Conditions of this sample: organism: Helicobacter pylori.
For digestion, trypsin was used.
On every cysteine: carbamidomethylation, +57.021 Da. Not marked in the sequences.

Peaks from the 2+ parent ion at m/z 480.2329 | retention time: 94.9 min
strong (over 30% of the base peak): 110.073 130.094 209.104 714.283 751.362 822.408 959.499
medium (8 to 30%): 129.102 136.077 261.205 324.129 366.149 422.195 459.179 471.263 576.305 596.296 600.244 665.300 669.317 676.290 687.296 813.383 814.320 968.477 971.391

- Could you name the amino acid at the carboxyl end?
  Lysine [K].

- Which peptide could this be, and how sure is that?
  HADFENVK (0.99)

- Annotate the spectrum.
  751.362 is y6, 822.408 is y7, 209.104 is b2, 324.129 is b3, 600.244 is b5, 714.283 is b6, 129.102 is y1-H2O, 471.263 is y4-H2O, 110.073 is imm. H

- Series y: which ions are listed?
  y6 and y7.